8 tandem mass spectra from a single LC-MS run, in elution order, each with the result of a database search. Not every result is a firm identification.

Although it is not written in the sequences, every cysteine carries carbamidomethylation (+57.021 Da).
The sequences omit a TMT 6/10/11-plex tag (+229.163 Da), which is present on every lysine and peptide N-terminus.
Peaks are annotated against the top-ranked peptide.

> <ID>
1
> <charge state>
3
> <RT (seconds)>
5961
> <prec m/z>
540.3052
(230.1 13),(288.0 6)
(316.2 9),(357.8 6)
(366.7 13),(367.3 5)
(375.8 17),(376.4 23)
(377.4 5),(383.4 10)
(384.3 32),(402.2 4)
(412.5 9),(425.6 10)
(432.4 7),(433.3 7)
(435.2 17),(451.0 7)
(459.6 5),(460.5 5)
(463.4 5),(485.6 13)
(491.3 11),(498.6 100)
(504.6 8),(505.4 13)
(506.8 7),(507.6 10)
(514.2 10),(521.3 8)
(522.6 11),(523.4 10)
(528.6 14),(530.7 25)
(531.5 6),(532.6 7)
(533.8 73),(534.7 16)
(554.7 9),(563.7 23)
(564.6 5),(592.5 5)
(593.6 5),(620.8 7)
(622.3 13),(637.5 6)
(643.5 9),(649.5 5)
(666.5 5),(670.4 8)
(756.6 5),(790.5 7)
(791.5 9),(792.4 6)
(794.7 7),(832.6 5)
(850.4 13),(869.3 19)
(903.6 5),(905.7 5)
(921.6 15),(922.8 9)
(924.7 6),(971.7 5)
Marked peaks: {"375.8": "y5²⁺", "869.3": "b5", "435.2": "b5²⁺", "485.6": "b6²⁺ +T", "622.3": "b9²⁺ +GES", "366.7": "y5-H2O²⁺", "402.2": "a2", "514.2": "b7²⁺ or y7²⁺"}
Leading candidate: SIYYITGESK 85%
Formula: C69[13C]8H121N13[15N]2O22; Backbone bonds with an ion: 3 of 9; Neutral mass: 1617.894 Da; Stretches of unproven order: S1-I5, G7-S9

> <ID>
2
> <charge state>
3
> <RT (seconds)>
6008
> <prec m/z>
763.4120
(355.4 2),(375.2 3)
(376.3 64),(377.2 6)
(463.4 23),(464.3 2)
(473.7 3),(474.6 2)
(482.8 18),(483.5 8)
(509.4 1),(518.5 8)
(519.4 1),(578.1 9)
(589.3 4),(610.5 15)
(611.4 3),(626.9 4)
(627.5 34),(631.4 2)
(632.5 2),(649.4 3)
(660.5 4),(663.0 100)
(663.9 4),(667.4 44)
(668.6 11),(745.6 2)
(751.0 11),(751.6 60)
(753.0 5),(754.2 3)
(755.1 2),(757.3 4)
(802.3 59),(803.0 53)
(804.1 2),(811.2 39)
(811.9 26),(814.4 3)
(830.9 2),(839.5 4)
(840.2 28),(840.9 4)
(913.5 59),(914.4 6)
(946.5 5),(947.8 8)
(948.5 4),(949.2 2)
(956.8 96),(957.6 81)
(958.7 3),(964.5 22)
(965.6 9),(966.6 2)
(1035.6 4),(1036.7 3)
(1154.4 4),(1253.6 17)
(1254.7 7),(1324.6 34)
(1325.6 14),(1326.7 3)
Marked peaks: {"376.3": "y1 +K", "463.4": "y2 +S", "610.5": "y3 +F", "667.4": "y4 +G", "964.5": "y7 +PTV", "482.8": "y7²⁺", "1035.6": "y8 +A", "518.5": "y8²⁺", "814.4": "b6", "578.1": "b9²⁺ +PQD", "1253.6": "b10 +V", "627.5": "b10²⁺", "1324.6": "b11 +A", "663.0": "b11²⁺", "811.2": "b14²⁺ +PTV", "840.2": "b15²⁺ +G", "913.5": "b16²⁺ +F", "956.8": "b17²⁺ +S", "649.4": "y4-H2O", "946.5": "y7-H2O", "753.0": "b13-H2O²⁺", "802.3": "b14-H2O²⁺", "377.2": "y1 iso1", "464.3": "y2 iso1", "611.4": "y3 iso1", "965.6": "y7 iso1", "1036.7": "y8 iso1", "1254.7": "b10 iso1", "1325.6": "b11 iso1"}
Leading candidate: GIQGDNPQDVAPTVGFSK 90%
Formula: C95[13C]8H164N24[15N]2O32; Backbone bonds with an ion: 8 of 17; Neutral mass: 2287.214 Da; Stretches of unproven order: G1-N6, P7-D9, P12-V14

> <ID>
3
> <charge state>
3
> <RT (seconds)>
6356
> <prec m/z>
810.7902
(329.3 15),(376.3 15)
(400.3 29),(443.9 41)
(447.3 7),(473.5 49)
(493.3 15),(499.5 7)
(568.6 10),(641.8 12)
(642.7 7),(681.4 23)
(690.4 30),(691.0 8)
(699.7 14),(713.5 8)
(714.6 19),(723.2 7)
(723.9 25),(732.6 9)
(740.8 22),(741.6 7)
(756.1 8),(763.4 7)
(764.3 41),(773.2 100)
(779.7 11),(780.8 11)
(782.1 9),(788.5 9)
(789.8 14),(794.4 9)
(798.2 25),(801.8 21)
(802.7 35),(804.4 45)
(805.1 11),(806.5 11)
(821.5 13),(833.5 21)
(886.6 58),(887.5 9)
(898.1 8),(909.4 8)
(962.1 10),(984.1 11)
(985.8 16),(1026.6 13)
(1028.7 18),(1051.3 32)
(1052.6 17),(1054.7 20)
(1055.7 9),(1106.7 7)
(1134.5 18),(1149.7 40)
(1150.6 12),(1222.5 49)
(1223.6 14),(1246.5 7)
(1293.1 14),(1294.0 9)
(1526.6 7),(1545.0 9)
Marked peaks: {"376.3": "y1 +K", "1051.3": "y21²⁺", "723.9": "b14²⁺", "763.4": "b15-H2O²⁺", "329.3": "b1 or b5²⁺", "805.1": "parent-H2O³⁺"}
Leading candidate: VSLAGLTGPIGPPGPGGPNGEK 85%
Formula: C103[13C]8H182N26[15N]2O32; Backbone bonds with an ion: 3 of 21; Neutral mass: 2429.349 Da; Stretches of unproven order: S2-G14, P15-E21

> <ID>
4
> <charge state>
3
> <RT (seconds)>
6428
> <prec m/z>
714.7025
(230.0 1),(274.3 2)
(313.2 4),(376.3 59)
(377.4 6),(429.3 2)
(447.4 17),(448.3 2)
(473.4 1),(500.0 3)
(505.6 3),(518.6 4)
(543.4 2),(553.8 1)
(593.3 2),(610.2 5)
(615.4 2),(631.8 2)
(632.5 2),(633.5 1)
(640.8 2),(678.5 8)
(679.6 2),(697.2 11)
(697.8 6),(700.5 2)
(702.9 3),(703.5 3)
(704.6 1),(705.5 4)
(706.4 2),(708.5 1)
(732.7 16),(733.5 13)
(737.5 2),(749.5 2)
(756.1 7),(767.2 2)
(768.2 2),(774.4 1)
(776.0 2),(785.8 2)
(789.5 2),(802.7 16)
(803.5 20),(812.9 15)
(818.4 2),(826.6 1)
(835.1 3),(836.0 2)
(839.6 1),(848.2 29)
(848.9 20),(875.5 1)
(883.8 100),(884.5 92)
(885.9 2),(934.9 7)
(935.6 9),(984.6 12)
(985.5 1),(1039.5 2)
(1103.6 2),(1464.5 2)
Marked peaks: {"376.3": "y1 +K", "447.4": "y2 +A", "518.6": "y3 +A", "678.5": "y4 +C", "749.5": "y5 +A", "593.3": "b3 +DFT", "697.2": "b10²⁺", "732.7": "b11²⁺ +A", "812.9": "b12²⁺ +C", "848.2": "b13²⁺ +A", "883.8": "b14²⁺ +A", "377.4": "y1 iso1", "448.3": "y2 iso1", "679.6": "y4 iso1"}
Leading candidate: DFTPVCTTELACAAK 99%
Formula: C87[13C]8H154N20[15N]2O29S2; Backbone bonds with an ion: 6 of 14; Neutral mass: 2141.086 Da; Stretches of unproven order: D1-T3, P4-L10

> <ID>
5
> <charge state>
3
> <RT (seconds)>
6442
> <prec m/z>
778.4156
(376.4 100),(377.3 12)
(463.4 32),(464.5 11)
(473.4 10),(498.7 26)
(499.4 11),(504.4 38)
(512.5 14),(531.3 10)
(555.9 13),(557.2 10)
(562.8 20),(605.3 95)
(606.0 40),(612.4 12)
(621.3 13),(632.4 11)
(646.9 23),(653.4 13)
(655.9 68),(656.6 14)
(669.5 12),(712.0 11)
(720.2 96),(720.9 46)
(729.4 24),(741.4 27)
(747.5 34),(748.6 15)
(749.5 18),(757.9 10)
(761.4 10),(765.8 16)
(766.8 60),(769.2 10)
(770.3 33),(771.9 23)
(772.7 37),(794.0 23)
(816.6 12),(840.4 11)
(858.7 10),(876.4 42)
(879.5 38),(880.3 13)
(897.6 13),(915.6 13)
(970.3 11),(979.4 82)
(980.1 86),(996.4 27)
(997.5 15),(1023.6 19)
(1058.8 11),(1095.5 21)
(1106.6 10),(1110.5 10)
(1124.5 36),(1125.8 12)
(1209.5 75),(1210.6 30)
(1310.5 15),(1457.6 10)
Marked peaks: {"376.4": "y1 +K", "504.4": "y2 +Q", "632.4": "y3 +Q", "747.5": "y4 +D", "876.4": "y5 +E", "1023.6": "y6 +F", "512.5": "y6²⁺", "1124.5": "y7 +T", "562.8": "y7²⁺", "612.4": "y8²⁺ +V", "669.5": "y9²⁺ +N", "653.4": "b5", "897.6": "b7 +ED", "996.4": "b8 +V", "498.7": "b8²⁺", "1110.5": "b9 +N", "555.9": "b9²⁺", "1209.5": "b10 +V", "605.3": "b10²⁺", "1310.5": "b11 +T", "655.9": "b11²⁺", "1457.6": "b12 +F", "794.0": "b13²⁺ +E", "915.6": "b15²⁺ +DQ", "979.4": "b16²⁺ +Q", "1106.6": "y7-H2O", "646.9": "b11-H2O²⁺", "720.2": "b12-H2O²⁺", "729.4": "b12²⁺ or y4-H2O", "772.7": "parent-H2O³⁺", "377.3": "y1 iso1", "748.6": "y4 iso1", "997.5": "b8 iso1", "1210.6": "b10 iso1"}
Leading candidate: GPVAVEDVNVTFEDQQK 99%
Formula: C97[13C]8H167N23[15N]2O34; Backbone bonds with an ion: 11 of 16; Neutral mass: 2332.225 Da; Stretches of unproven order: G1-V5, E6-D7

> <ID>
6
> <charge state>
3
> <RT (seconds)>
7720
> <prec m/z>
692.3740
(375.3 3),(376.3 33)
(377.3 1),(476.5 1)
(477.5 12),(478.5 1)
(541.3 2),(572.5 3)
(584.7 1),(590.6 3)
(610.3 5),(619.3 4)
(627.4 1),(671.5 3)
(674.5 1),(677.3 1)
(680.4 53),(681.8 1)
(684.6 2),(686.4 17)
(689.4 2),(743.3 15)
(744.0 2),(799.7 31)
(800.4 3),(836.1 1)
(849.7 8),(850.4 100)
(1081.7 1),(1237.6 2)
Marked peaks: {"376.3": "y1 +K", "477.5": "y2 +T", "590.6": "y3 +L", "541.3": "b7²⁺", "743.3": "b11²⁺", "799.7": "b12²⁺ +L", "850.4": "b13²⁺ +T", "572.5": "y3-H2O", "671.5": "y4-H2O", "610.3": "b3-NH3", "619.3": "b9-H2O²⁺", "686.4": "parent-H2O³⁺", "377.3": "y1 iso1", "478.5": "y2 iso1"}
Leading candidate: SFYPEEVSSMVLTK 90%
Formula: C89[13C]8H153N17[15N]2O28S; Backbone bonds with an ion: 4 of 13; Neutral mass: 2074.100 Da; Stretches of unproven order: S1-V7, S8-V11

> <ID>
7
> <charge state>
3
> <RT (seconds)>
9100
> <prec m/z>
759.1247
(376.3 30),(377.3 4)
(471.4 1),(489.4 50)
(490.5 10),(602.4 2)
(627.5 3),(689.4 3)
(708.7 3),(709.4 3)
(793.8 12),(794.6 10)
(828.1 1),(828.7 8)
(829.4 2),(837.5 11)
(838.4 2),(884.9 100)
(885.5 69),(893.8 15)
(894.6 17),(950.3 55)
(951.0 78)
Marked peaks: {"376.3": "y1 +K", "489.4": "y2 +I", "602.4": "y3 +L", "689.4": "y4 +S", "627.5": "b10²⁺", "793.8": "b13²⁺ +YVA", "893.8": "b15²⁺ +SL", "951.0": "b16²⁺ +I", "828.7": "b14-H2O²⁺", "884.9": "b15-H2O²⁺", "837.5": "b14²⁺ or b6-H2O", "377.3": "y1 iso1", "490.5": "y2 iso1"}
Leading candidate: VAEQTPLTALYVASLIK 90%
Formula: C100[13C]8H181N21[15N]2O29; Backbone bonds with an ion: 5 of 16; Neutral mass: 2274.352 Da; Stretches of unproven order: V1-L10, Y11-A13

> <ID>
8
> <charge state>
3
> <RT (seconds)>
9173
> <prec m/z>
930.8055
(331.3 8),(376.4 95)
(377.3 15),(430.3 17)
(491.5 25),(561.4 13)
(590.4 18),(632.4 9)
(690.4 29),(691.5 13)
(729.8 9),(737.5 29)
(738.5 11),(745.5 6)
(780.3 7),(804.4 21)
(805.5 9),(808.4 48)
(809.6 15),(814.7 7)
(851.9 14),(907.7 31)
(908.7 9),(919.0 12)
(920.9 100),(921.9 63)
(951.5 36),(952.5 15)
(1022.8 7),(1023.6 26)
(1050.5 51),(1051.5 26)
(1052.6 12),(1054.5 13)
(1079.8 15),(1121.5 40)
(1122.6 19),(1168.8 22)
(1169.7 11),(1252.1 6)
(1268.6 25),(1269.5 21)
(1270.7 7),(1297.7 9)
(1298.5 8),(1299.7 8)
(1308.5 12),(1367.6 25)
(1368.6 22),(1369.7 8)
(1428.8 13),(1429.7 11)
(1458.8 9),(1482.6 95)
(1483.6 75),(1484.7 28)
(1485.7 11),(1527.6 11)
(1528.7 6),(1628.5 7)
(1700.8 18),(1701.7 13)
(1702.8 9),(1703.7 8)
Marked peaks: {"632.4": "y5", "745.5": "y6 +L", "1458.8": "b12", "729.8": "b12²⁺", "780.3": "b13²⁺ +T", "1023.6": "b18²⁺", "1252.1": "b22²⁺", "1308.5": "b23²⁺ +L", "1428.8": "y13-NH3", "951.5": "y18-H2O²⁺", "814.7": "b14-H2O²⁺", "1121.5": "b20-H2O²⁺", "1429.7": "y13-NH3 iso1"}
Leading candidate: LNDDLACSVAGITSDANVLTNELR 60%
Neutral mass: 2789.395 Da

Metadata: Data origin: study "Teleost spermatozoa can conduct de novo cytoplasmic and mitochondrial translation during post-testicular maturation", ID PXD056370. Origin (species): Sparus aurata. The study asks whether gilthead seabream spermatozoa synthesise proteins during post-testicular maturation. Germ cells and spermatozoa at successive stages (testicular haploid germ cells, intratesticular, excurrent duct and ejaculated sperm) were compared by TMT quantitative proteomics, complemented by in vitro incubation, motility assays and polysome profiling. Peptides were produced with trypsin as the protease. Frag. method: CID. MS2 resolution: low (0.5 m/z tolerance).